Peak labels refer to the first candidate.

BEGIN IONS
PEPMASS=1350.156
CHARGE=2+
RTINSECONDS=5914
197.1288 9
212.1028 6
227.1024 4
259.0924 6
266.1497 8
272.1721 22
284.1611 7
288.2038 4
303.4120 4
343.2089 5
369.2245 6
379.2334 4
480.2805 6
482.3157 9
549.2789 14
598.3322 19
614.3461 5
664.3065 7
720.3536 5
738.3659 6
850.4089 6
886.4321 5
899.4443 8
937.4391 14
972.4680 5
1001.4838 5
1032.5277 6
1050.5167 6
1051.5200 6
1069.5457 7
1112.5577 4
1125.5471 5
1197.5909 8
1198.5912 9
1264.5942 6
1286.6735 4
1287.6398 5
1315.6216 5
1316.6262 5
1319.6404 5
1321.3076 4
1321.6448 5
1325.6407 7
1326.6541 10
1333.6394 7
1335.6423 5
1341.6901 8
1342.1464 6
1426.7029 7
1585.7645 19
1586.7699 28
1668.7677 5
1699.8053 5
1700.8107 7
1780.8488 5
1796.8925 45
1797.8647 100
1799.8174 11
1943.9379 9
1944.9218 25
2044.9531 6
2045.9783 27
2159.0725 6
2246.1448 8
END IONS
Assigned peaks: {"y2+ +PR": 272.1721, "y4+ +YN": 549.2789, "y5+ +D": 664.3065, "y7+ +SV": 850.4089, "y8+ +S": 937.4391, "y9+ +I": 1050.5167, "y10+ +F": 1197.5909, "y11+ +Q": 1325.6407, "y13+ +PY": 1585.7645, "y14+ +N": 1699.8053, "y16+ +FP": 1943.9379, "y16++": 972.4680, "b2+ +EE": 259.0924, "b7-H2O+": 738.3659, "int. PVS-H2O": 266.1497, "int. PVS": 284.1611, "y9+ isotope": 1051.5200, "y10+ isotope": 1198.5912, "y11+ isotope": 1326.6541, "y13+ isotope": 1586.7699, "y14+ isotope": 1700.8107}
Peptide call: EEPVSLTFPNPYQFISSVDYNPR (very strong, 99%)
Elemental formula: C124H179N29O39 | Monoisotopic mass: 2698.2915 Da | Explained intensity: 32% | Backbone bonds with an ion: 12 of 22 | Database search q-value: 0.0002 | Protein's organism: Homo sapiens | Residues whose order the peaks leave open: P3-T7, F8-P9, P11-Y12, S17-V18, Y20-N21, P22-R23

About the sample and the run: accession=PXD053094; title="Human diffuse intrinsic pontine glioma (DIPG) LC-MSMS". The material is from Homo sapiens. Experimental condition: material: anti-Flag immunoprecipitate from whole-cell lysate; extract: Flag affinity pull-down, SDS-PAGE gel bands. The peptides come from proteins digested with trypsin. How were the spectra acquired? On Q Exactive HF, using HCD.